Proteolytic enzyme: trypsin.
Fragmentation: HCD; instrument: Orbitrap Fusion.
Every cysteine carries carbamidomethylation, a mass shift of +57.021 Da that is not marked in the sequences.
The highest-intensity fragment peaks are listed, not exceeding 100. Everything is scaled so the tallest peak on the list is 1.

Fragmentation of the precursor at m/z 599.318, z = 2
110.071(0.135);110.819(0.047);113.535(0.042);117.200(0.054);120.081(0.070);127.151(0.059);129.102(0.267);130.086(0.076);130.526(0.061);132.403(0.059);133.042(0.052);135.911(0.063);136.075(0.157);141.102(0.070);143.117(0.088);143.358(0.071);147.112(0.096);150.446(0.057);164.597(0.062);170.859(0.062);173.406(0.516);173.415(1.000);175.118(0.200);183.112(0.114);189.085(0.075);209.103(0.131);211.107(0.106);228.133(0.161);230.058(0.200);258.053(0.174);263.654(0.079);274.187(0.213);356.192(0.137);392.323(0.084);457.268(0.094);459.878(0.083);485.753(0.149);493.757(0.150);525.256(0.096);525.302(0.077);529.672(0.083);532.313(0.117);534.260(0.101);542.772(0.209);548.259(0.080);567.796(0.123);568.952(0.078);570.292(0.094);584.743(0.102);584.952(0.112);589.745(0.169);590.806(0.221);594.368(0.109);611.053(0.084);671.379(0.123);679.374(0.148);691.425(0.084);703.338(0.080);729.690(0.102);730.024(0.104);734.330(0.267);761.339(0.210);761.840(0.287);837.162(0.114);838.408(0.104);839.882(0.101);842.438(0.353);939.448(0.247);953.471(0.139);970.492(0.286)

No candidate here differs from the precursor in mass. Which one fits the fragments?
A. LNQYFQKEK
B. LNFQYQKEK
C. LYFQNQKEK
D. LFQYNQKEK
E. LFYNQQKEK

(A)

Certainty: confident
Fragment annotation: imm. F (120.08), y1-H2O+ (129.10), y1-NH3+ (130.09), imm. Y (136.08), y1+ (147.11), b2-NH3+ (211.11), b2+ (228.13), b3+ (356.19), y7++ (485.75), y4+ (532.31), y8-NH3++ (534.26), y8++ (542.77), p-NH3++ (590.81), y5+ (679.37), y6+ (842.44), y7-NH3+ (953.47), y7+ (970.49)